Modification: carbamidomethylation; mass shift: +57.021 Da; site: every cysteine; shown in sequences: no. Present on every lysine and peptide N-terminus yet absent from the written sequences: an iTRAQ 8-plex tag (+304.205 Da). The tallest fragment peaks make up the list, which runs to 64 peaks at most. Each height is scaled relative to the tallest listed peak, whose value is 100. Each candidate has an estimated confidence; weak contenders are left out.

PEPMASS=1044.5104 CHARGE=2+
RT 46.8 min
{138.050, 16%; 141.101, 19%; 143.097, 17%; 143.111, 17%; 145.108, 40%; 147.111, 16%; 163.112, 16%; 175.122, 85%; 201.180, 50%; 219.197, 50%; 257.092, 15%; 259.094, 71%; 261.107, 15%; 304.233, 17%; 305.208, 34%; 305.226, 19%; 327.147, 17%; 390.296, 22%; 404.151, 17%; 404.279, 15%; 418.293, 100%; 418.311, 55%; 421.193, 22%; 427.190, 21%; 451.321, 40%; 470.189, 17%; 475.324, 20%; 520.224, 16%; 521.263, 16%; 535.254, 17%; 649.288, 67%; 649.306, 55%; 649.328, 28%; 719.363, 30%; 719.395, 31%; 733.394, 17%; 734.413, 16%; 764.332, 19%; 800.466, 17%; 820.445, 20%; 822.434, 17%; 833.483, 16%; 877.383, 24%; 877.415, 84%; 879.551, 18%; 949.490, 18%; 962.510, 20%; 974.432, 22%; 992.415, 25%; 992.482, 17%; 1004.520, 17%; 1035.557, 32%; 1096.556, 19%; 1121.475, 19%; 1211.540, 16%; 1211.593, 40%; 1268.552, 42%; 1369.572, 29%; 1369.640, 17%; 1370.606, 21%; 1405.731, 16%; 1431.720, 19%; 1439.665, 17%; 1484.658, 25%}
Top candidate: IGEDTFEDLDEVMDR
ID confidence: 99%
Molecular formula: C81[13C]7H138N21[15N]O34S
Calculated monoisotopic mass: 2086.9672 Da
Mass error: +18.7 ppm
Share of listed intensity explained: 39%
Backbone bonds with an ion: 12 of 14
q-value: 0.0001
Precursor neutral mass: 2087.006 Da
Order not shown by the fragments: E11-V12, M13-D14
What each peak is:
{138.050, 16% = ?; 141.101, 19% = ?; 143.097, 17% = ?; 143.111, 17% = ?; 145.108, 40% = ?; 147.111, 16% = ?; 163.112, 16% = ?; 175.122, 85% = y1; 201.180, 50% = ?; 219.197, 50% = ?; 257.092, 15% = ?; 259.094, 71% = ?; 261.107, 15% = ?; 304.233, 17% = ?; 305.208, 34% = ?; 305.226, 19% = ?; 327.147, 17% = ?; 390.296, 22% = a1; 404.151, 17% = ?; 404.279, 15% = ?; 418.293, 100% = b1; 418.311, 55% = ?; 421.193, 22% = y3; 427.190, 21% = ?; 451.321, 40% = ?; 470.189, 17% = ?; 475.324, 20% = b2; 520.224, 16% = ?; 521.263, 16% = ?; 535.254, 17% = ?; 649.288, 67% = ?; 649.306, 55% = y5; 649.328, 28% = ?; 719.363, 30% = ?; 719.395, 31% = b4; 733.394, 17% = ?; 734.413, 16% = ?; 764.332, 19% = y6; 800.466, 17% = ?; 820.445, 20% = b5; 822.434, 17% = ?; 833.483, 16% = ?; 877.383, 24% = ?; 877.415, 84% = y7; 879.551, 18% = ?; 949.490, 18% = b6-H2O; 962.510, 20% = ?; 974.432, 22% = y8-H2O; 992.415, 25% = ?; 992.482, 17% = ?; 1004.520, 17% = ?; 1035.557, 32% = ?; 1096.556, 19% = b7; 1121.475, 19% = y9; 1211.540, 16% = ?; 1211.593, 40% = b8; 1268.552, 42% = y10; 1369.572, 29% = y11; 1369.640, 17% = ?; 1370.606, 21% = ?; 1405.731, 16% = ?; 1431.720, 19% = ?; 1439.665, 17% = b10; 1484.658, 25% = y12}

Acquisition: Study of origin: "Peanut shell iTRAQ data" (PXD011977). The sample derives from Arachis hypogaea. Sample conditions: run type: fraction series; material: shell; extract: high-pH reversed-phase peptide fraction; itraq channels: mixed treatment conditions. Peptides were produced with trypsin as the protease. The instrument in this experiment was TripleTOF 5600.